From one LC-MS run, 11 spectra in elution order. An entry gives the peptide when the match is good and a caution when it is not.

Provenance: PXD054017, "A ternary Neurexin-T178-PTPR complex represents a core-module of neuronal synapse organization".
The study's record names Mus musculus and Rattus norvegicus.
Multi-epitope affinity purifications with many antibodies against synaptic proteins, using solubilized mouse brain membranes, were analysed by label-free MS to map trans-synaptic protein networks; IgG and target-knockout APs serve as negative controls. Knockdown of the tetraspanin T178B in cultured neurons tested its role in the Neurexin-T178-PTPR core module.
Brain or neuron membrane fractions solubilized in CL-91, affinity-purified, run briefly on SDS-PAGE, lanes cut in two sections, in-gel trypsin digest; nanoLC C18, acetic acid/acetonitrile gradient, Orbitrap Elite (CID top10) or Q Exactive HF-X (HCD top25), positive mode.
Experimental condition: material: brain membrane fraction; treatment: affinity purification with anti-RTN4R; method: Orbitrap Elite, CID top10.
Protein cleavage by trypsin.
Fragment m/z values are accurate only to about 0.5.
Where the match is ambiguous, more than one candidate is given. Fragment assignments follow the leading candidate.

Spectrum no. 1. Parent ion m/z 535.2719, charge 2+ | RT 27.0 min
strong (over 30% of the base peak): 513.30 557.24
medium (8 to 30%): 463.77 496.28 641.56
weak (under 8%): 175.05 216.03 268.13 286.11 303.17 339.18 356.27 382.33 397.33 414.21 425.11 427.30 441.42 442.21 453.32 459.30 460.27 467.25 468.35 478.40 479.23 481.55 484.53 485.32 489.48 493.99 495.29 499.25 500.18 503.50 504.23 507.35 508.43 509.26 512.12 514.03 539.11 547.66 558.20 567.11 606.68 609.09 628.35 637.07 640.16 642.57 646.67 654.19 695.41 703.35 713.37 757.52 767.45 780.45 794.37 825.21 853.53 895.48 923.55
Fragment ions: 175.05 = y1, 286.11 = y2-NH3, 414.21 = a3, 442.21 = b3, 495.29 = y4-H2O, 496.28 = y4-NH3, 513.30 = y4, 557.24 = b4, 558.20 = b4 13C, 628.35 = y5, 767.45 = b6, 895.48 = b7
Ranking:
1. [Formyl]-RQEDPLQR - 75%
2. none of these - 25%
Observed mass: 1068.529 Da

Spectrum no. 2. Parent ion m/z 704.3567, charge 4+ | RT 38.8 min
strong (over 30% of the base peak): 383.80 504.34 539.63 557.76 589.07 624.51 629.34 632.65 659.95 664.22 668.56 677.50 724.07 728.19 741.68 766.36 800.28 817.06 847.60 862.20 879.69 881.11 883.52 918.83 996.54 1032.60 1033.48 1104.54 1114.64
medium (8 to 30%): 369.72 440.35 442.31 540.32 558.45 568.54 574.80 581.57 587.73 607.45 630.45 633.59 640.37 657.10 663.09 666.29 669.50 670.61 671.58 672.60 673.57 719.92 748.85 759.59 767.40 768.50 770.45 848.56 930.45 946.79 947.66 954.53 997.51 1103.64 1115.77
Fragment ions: 540.32 = y11(2+), 589.07 = y12(2+), 624.51 = y13(2+), 657.10 = b7, 659.95 = y14(2+), 666.29 = y7-H2O, 719.92 = y22(3+), 724.07 = y15(2+), 728.19 = b8, 759.59 = y16(2+), 800.28 = y25(3+), 817.06 = y17(2+), 881.11 = y18(2+), 930.45 = y19(2+), 954.53 = b10
Ranking:
1. ATENPGSAPEVQDAQAAPKPGLSQPGAPK as its M+1 isotope - 98%
Calculated monoisotopic mass: 2812.3992 Da
Bonds covered: 12 of 28
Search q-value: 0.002
Protein's organism: Mus musculus
Observed mass: 2813.398 Da (M+1 peak)

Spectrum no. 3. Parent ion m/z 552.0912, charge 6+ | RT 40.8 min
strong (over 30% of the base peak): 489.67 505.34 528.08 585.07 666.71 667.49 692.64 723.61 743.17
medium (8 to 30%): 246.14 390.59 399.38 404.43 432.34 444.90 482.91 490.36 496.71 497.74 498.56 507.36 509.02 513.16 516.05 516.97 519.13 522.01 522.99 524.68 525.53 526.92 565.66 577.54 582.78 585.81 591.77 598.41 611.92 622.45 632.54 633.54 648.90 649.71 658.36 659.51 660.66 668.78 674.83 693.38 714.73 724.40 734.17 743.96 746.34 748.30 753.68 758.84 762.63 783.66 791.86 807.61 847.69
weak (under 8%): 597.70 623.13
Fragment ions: 246.14 = y2, 505.34 = y8(2+), 528.08 = b10(2+), 585.07 = b11(2+), 597.70 = b16(3+), 666.71 = b12(2+) or y10(2+), 723.61 = y11(2+), 847.69 = b15(2+)
Ranking:
1. SGPRPPYKGDIYC[Carbamidomethyl]SDPALYC[Carbamidomethyl]PDEREHAR as its M+1 isotope - 90%
Calculated monoisotopic mass: 3305.4982 Da
Bonds covered: 7 of 27
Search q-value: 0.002
Protein's organism: Mus musculus
Observed mass: 3306.504 Da (M+1 peak)

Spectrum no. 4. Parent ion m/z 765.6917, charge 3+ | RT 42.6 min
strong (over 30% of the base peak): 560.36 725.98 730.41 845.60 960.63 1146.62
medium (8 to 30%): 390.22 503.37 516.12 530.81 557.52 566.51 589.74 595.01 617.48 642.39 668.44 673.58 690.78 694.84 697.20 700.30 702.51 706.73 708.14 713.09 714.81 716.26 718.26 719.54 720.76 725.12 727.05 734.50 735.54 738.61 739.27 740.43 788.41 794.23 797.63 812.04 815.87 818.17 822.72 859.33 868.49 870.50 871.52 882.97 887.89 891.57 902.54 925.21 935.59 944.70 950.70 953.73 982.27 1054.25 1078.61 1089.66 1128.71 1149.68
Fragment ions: no assignments
Ranking: no confident match
Observed mass: 2294.053 Da

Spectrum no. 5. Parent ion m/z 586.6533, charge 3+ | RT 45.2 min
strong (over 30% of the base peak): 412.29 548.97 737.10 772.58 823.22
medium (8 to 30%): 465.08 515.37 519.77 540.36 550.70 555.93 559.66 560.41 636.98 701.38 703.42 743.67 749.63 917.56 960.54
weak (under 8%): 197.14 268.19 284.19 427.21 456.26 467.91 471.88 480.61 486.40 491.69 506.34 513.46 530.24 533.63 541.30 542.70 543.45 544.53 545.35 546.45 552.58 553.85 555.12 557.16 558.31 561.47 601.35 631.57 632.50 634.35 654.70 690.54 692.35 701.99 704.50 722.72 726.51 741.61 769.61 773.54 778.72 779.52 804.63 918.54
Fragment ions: 197.14 = b2-H2O, 268.19 = b3-H2O, 412.29 = y6(2+), 427.21 = y3, 486.40 = b5, 515.37 = y13(3+), 540.36 = y4, 541.30 = y4 13C, 548.97 = y14(3+), 636.98 = y10(2+), 701.38 = y11(2+), 726.51 = y5, 737.10 = y12(2+), 772.58 = y13(2+), 823.22 = y14(2+), 917.56 = b9-H2O, 918.54 = b9-H2O 13C, 960.54 = y7
Ranking:
1. ITAAEALKHPWIS[Formyl]HR - 85%
2. none of these - 15%
Calculated monoisotopic mass: 1756.9373 Da
Bonds covered: 10 of 14
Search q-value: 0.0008
Observed mass: 1756.938 Da

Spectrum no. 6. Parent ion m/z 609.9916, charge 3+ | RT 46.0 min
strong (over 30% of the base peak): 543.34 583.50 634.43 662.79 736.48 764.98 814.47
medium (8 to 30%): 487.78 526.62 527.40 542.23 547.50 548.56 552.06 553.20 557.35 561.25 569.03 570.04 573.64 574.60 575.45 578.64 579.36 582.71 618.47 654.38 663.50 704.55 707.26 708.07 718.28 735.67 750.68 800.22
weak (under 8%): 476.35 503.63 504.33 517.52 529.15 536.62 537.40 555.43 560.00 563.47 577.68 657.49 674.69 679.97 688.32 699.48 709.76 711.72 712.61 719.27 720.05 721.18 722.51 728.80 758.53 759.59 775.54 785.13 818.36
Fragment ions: 487.78 = y8(2+), 504.33 = b5, 543.34 = y15(3+) or b6-H2O, 561.25 = b6, 634.43 = y11(2+), 662.79 = y12(2+), 736.48 = y13(2+), 764.98 = y14(2+), 814.47 = y15(2+)
Ranking:
1. SLVGFGPPVPAK[Carbamidomethyl]DTETR - 30%
2. SLVGFGPPVPAKDTE[Carbamidomethyl]TR - 25%
3. SLVGFGPPVPAKD[Carbamidomethyl]TETR - 15%
4. none of these - 30%
Observed mass: 1826.953 Da

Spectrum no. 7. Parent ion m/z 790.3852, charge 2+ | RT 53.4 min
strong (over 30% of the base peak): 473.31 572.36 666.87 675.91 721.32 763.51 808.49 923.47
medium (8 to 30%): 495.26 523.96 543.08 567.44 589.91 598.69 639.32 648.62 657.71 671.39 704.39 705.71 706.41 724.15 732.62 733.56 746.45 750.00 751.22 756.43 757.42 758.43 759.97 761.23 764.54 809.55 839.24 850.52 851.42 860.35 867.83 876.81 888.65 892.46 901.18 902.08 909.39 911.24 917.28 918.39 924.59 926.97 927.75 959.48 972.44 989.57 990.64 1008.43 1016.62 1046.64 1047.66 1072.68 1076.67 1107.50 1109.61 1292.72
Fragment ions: 473.31 = y4, 572.36 = y5, 639.32 = b6-H2O, 666.87 = y12-H2O(2+), 671.39 = y6, 675.91 = y12(2+), 808.49 = y7, 809.55 = y7 13C, 909.39 = b8, 923.47 = y8, 924.59 = y8 13C, 1008.43 = b9, 1107.50 = b10, 1109.61 = y9, 1292.72 = b12
Ranking:
1. [Formyl]-SNPGSWDHVVGQIR - 70%
2. S[Formyl]NPGSWDHVVGQIR - 15%
3. none of these - 15%
Observed mass: 1578.756 Da

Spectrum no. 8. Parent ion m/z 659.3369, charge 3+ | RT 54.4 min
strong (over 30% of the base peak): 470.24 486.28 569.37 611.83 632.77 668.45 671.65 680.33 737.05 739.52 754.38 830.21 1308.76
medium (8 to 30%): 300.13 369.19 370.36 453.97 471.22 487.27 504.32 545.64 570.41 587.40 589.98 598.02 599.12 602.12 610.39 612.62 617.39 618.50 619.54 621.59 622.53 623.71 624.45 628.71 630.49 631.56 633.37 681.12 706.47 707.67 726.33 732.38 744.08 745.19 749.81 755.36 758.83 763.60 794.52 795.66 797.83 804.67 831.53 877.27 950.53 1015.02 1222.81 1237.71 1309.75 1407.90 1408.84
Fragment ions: 369.19 = y3, 470.24 = y4, 471.22 = y4 13C, 486.28 = b4-H2O, 487.27 = b4-H2O 13C, 504.32 = b4, 569.37 = y5, 570.41 = y5 13C, 610.39 = b11-H2O(2+), 611.83 = y12(2+), 617.39 = b5, 619.54 = b11(2+), 668.45 = y6, 680.33 = y13(2+), 737.05 = y14(2+), 739.52 = y7, 754.38 = b6, 755.36 = b6 13C, 804.67 = b15(2+), 830.21 = y15(2+), 950.53 = b8, 1222.81 = y12, 1237.71 = b11, 1308.76 = b12, 1309.75 = b12 13C, 1407.90 = b13, 1408.84 = b13 13C
Ranking:
1. [Formyl]-STTWLHPVTGEAVVTGHR - 85%
2. none of these - 15%
Calculated monoisotopic mass: 1974.9912 Da
Bonds covered: 10 of 17
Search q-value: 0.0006
Observed mass: 1974.989 Da

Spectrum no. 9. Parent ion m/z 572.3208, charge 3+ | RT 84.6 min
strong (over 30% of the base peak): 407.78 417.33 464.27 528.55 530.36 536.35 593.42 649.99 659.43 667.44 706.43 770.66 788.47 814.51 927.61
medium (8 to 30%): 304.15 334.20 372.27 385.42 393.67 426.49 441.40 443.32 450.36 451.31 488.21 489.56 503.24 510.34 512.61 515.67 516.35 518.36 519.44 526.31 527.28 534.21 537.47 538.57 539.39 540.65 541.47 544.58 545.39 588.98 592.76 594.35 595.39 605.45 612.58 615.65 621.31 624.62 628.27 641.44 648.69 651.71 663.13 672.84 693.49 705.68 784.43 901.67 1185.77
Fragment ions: 304.15 = y2, 334.20 = b5(2+), 407.78 = b6(2+), 417.33 = y3, 464.27 = b7(2+), 530.36 = y4, 539.39 = b4, 588.98 = y9(2+), 593.42 = b9(2+), 649.99 = b10(2+), 659.43 = y5, 667.44 = b5, 706.43 = b11(2+), 788.47 = y6, 814.51 = b6, 901.67 = y7, 927.61 = b7, 1185.77 = b9
Ranking:
1. [Formyl]-LRLQQFIEELLER - 60%
2. none of these - 40%
Observed mass: 1713.941 Da

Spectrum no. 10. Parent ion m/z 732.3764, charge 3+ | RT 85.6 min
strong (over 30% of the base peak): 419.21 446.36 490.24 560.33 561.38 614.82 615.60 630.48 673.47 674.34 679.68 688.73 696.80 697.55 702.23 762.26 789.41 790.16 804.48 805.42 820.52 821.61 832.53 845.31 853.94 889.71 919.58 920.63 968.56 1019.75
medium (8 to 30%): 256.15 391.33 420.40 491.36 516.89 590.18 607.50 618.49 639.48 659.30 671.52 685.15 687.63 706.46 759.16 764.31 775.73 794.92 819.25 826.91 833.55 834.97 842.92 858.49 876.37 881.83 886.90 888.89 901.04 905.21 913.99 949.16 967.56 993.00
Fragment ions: 256.15 = b2, 391.33 = a3, 419.21 = b3, 446.36 = y4, 490.24 = b4, 491.36 = b4 13C, 560.33 = y5, 561.38 = y5 13C, 614.82 = y11(2+), 618.49 = b5, 673.47 = y6, 674.34 = y6 13C, 687.63 = y12-H2O(2+), 688.73 = b11(2+), 696.80 = y12(2+), 762.26 = b12(2+), 789.41 = y13(2+), 804.48 = b6, 805.42 = b6 13C, 820.52 = y7, 853.94 = y14(2+), 919.58 = y8, 967.56 = b7
Ranking:
1. [Formyl]-LNYAQWYPIVVFLNPDSK - 90%
Calculated monoisotopic mass: 2194.1099 Da
Bonds covered: 11 of 17
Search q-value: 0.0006
Observed mass: 2194.107 Da

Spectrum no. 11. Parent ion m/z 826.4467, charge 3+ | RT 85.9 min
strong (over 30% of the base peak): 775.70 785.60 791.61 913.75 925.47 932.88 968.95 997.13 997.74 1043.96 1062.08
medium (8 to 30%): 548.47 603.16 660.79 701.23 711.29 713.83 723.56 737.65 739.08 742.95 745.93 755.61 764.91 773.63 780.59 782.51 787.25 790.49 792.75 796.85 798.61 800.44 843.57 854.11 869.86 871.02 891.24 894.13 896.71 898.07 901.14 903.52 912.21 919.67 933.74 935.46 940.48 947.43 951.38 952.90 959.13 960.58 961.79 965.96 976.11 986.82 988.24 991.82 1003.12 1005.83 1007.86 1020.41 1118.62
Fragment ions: no assignments
Ranking: no reliable match
Observed mass: 2476.318 Da